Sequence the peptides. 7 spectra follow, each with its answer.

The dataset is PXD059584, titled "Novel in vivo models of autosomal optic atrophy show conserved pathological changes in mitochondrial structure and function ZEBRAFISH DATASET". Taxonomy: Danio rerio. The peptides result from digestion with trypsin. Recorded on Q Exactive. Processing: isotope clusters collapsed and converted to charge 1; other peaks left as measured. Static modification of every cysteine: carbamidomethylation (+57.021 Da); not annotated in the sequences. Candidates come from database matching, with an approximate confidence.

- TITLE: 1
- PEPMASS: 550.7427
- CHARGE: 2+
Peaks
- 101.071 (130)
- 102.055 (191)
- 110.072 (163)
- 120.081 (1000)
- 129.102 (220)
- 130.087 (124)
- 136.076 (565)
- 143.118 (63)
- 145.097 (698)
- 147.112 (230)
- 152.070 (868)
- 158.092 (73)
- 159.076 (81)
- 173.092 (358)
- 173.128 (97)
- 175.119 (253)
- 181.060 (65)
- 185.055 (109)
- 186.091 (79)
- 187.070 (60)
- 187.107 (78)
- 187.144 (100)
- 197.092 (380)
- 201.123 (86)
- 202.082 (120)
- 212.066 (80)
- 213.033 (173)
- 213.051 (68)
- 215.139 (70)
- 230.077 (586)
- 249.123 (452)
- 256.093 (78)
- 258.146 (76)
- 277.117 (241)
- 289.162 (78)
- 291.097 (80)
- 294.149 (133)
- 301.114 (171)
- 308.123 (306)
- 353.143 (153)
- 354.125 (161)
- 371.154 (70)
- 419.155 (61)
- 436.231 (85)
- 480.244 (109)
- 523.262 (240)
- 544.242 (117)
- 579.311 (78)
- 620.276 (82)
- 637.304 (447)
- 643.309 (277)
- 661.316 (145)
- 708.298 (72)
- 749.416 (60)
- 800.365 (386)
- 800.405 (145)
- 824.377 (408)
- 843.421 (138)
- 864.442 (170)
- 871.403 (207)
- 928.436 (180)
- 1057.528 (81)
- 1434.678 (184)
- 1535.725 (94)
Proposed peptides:
  DNAYNSFGGR: confident
Modifications: none | Matched intensity: 34% | From protein: RNA helicase (ddx3xb, A0A8M2BG36) | Organism: Danio rerio
Assignments: 120.08 = imm F; 230.08 = b2; 136.08 = imm Y; 637.30 = y6; 800.37 = y7; 175.12 = y1; 523.26 = y5; 871.40 = y8; 301.11 = b3; 202.08 = a2; 436.23 = y4; 620.28 = y6-NH3; 212.07 = b2-H2O; 289.16 = y3; 158.09 = y1-NH3; 213.05 = b2-NH3

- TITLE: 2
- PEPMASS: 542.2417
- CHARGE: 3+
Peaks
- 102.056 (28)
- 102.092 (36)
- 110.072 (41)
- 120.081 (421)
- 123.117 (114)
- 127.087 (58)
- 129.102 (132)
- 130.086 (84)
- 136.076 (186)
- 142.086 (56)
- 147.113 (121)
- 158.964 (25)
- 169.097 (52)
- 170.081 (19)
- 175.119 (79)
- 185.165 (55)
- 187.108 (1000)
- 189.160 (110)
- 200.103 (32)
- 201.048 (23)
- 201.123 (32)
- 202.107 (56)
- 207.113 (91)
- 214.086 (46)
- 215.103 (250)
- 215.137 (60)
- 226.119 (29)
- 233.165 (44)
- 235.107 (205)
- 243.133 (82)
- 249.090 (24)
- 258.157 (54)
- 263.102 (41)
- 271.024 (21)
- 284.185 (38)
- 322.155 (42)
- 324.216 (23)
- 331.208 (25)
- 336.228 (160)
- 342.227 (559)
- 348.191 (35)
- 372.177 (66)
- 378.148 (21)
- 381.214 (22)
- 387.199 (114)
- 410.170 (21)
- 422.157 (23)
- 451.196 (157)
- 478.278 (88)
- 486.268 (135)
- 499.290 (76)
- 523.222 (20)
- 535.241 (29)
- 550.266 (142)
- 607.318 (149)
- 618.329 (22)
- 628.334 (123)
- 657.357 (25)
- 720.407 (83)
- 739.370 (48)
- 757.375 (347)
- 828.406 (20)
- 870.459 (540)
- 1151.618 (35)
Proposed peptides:
  DFFM[Oxidation]TFGNVVEM[Oxidation]R: confident
Modifications: oxidation on M4 and oxidation on M12 | Matched intensity: 21% | From protein: Uncharacterized protein isoform X1 (g3bp2b, A0AC58IJB4) | Organism: Danio rerio
Assignments: 120.08 = imm F; 235.11 = a2; 451.20 = y3; 550.27 = y4; 486.27 = y4-CH4SO; 387.20 = y3-CH4SO; 175.12 = y1; 258.16 = y2-CH4SO; 322.16 = y2; 263.10 = b2; 102.06 = imm E; 410.17 = b3

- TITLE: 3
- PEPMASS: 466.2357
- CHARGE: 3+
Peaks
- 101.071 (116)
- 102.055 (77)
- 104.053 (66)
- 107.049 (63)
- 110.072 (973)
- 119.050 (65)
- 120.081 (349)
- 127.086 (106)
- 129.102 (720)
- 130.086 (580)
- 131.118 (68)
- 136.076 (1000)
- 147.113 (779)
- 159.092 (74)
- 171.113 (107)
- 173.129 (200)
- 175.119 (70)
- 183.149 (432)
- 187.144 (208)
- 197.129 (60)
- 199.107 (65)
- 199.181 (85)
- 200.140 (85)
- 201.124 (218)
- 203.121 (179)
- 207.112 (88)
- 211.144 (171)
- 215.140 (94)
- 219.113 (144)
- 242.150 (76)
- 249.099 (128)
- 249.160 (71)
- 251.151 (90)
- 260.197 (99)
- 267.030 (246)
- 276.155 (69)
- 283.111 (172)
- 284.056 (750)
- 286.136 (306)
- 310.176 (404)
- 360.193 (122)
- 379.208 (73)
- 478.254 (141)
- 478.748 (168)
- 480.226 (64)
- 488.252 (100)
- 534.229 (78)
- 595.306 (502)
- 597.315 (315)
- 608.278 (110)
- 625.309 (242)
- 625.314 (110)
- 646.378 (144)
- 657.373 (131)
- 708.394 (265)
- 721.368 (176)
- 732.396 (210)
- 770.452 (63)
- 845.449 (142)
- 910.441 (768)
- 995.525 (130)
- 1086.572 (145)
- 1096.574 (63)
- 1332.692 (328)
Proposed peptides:
  M[Oxidation]YLQHLGDIYK: confident
Modifications: oxidation on M1 | Matched intensity: 51% | From protein: Actinodin1 (and1, E7F5V5) | Organism: Danio rerio
Assignments: 136.08 = imm Y; 110.07 = imm H; 147.11 = y1; 910.44 = b8-CH4SO; 129.10 = y1-H2O; 130.09 = y1-NH3; 595.31 = y5; 310.18 = y2; 708.39 = y6; 625.31 = b5-CH4SO; 283.11 = a2; 478.75 = y8-NH3++; 845.45 = y7; 478.25 = y8-H2O++; 360.19 = b3-CH4SO; 101.07 = imm Q; 488.25 = b4-CH4SO; 379.21 = internal-LQH; 104.05 = imm M

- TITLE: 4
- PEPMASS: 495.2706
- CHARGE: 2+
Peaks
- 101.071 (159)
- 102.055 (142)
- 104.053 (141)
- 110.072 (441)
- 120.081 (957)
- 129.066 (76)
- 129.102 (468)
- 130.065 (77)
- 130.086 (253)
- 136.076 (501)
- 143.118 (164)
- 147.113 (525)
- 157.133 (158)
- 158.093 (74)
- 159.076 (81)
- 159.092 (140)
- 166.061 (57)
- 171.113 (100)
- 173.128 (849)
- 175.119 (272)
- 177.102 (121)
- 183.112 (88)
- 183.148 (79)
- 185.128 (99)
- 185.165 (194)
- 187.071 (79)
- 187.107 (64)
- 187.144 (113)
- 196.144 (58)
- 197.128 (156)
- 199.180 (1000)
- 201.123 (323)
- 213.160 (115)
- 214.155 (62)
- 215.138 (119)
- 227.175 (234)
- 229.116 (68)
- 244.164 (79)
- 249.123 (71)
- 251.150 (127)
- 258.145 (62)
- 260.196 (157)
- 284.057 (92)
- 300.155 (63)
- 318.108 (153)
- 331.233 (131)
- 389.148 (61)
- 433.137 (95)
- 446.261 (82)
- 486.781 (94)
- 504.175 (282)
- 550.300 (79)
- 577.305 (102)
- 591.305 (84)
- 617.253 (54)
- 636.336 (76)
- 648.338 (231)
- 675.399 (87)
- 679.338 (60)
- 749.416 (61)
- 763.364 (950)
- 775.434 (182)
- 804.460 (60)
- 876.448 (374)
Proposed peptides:
  ILDAMDAIK: confident
Modifications: none | Matched intensity: 39% | From protein: Carbonic anhydrase (ca2, A0A8M1PBD2) | Organism: Danio rerio
Assignments: 199.18 = a2; 763.36 = y7; 147.11 = y1; 129.10 = y1-H2O; 876.45 = y8; 130.09 = y1-NH3; 227.18 = b2; 648.34 = y6; 260.20 = y2; 104.05 = imm M; 331.23 = y3; 577.31 = y5; 433.14 = internal-DAMD; 446.26 = y4; 300.16 = internal-LDA; 389.15 = internal-AMDA

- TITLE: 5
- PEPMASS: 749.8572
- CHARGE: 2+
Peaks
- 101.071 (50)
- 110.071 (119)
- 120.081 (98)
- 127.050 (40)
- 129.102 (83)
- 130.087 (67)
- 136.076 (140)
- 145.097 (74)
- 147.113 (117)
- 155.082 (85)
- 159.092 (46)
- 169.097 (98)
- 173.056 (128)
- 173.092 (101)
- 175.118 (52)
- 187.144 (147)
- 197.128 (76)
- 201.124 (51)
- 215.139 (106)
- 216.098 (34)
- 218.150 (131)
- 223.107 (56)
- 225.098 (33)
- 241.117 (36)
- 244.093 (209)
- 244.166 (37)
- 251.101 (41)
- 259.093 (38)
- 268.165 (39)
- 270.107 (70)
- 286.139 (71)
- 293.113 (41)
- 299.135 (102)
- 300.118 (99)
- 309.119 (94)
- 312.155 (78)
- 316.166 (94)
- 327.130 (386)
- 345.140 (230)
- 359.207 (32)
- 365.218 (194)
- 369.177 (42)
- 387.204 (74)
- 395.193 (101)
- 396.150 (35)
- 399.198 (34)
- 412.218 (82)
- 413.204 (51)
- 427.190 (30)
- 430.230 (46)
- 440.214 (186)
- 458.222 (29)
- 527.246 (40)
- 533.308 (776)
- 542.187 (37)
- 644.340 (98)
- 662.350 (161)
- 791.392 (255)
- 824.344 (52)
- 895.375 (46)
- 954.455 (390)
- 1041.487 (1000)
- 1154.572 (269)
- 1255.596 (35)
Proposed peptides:
  GDATLSYEEPAFAK: confident
Modifications: none | Matched intensity: 80%
Assignments: 1041.49 = y9; 533.31 = y5; 954.46 = y8; 327.13 = b4-H2O; 1154.57 = y10; 791.39 = y7; 345.14 = b4; 244.09 = b3; 365.22 = y3; 440.21 = b5-H2O; 662.35 = y6; 187.14 = internal-TL-CO; 136.08 = imm Y; 218.15 = y2; 173.06 = b2; 147.11 = y1; 215.14 = internal-TL; 173.09 = internal-AT; 644.34 = y6-H2O; 120.08 = imm F; 169.10 = internal-PA; 316.17 = internal-PAF; 155.08 = internal-AT-H2O; 129.10 = y1-H2O; 197.13 = internal-TL-H2O; 387.20 = internal-PAFA; 145.10 = internal-AT-CO; 130.09 = y1-NH3; 223.11 = internal-SY-CO; 201.12 = y2-NH3; 430.23 = a5; 251.10 = internal-SY; 293.11 = internal-YE; 527.25 = b6-H2O; 259.09 = internal-EE; 216.10 = a3; 458.22 = b5

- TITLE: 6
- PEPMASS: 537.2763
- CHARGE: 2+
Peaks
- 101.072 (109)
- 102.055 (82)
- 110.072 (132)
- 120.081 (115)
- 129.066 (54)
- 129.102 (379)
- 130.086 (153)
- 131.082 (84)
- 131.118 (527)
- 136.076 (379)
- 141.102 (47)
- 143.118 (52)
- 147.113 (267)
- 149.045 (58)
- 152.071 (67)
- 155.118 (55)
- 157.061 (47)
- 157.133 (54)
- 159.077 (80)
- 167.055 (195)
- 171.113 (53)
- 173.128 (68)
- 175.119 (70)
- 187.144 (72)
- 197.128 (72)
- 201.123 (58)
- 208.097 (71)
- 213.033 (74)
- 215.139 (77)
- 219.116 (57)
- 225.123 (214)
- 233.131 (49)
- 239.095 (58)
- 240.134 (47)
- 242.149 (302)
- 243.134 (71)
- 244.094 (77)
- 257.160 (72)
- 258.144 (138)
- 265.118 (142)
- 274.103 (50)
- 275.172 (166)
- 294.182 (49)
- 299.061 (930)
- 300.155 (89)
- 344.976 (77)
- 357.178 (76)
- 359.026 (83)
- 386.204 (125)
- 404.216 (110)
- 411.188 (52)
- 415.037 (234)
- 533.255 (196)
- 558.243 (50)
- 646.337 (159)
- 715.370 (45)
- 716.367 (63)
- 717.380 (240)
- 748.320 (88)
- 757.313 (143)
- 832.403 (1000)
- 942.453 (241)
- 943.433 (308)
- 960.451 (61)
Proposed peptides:
  LQDALEEQK: confident
Modifications: none | Matched intensity: 51%
Assignments: 832.40 = y7; 129.10 = y1-H2O; 943.43 = y8-NH3; 242.15 = b2; 147.11 = y1; 942.45 = y8-H2O; 717.38 = y6; 225.12 = b2-NH3; 533.26 = y4; 275.17 = y2; 646.34 = y5; 130.09 = y1-NH3; 258.14 = y2-NH3; 386.20 = y3-H2O; 404.22 = y3; 101.07 = imm Q; 300.16 = internal-DAL; 102.06 = imm E; 244.09 = internal-QD; 215.14 = internal-LE-CO; 357.18 = b3; 257.16 = y2-H2O; 243.13 = internal-LE; 960.45 = y8; 411.19 = b4-NH3

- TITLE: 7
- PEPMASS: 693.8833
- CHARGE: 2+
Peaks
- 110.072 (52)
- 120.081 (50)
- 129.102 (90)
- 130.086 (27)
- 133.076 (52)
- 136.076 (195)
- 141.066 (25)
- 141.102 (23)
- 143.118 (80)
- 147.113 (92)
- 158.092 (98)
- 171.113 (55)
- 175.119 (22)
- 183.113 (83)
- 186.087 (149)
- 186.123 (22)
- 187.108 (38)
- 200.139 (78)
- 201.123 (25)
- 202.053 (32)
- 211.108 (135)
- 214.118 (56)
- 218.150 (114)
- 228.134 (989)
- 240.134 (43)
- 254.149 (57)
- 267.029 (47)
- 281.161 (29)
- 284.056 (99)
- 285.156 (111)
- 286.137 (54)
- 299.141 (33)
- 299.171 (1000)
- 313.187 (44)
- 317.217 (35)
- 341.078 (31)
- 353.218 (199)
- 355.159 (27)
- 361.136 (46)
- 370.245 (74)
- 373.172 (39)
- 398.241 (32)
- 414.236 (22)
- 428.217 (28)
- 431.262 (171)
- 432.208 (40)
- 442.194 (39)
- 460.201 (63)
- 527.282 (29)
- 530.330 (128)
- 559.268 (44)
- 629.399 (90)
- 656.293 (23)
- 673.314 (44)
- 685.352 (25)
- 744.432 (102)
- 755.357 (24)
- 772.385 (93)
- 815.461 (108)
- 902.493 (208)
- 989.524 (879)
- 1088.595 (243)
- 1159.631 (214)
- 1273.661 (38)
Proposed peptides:
  INAVSSADVVNVAK: confident
Modifications: none | Matched intensity: 78% | From protein: Cytochrome b-c1 complex subunit 2, mitochondrial (uqcrc2b, Q6IQ59) | Organism: Danio rerio
Assignments: 299.17 = b3; 228.13 = b2; 989.52 = y10; 1088.60 = y11; 1159.63 = y12; 902.49 = y9; 431.26 = y4; 186.09 = internal-NA; 211.11 = b2-NH3; 530.33 = y5; 218.15 = y2; 285.16 = internal-NAV; 815.46 = y8; 744.43 = y7; 158.09 = internal-NA-CO; 147.11 = y1; 629.40 = y6; 129.10 = y1-H2O; 143.12 = internal-AV-CO; 200.14 = a2; 370.25 = a4; 214.12 = internal-VN; 171.11 = internal-AV; 361.14 = internal-SSAD; 313.19 = internal-VVN; 373.17 = internal-SADV; 187.11 = internal-VS; 317.22 = y3; 398.24 = b4; 281.16 = b3-H2O; 428.22 = internal-DVVN; 130.09 = y1-NH3; 201.12 = y2-NH3; 186.12 = internal-VN-CO; 414.24 = y4-NH3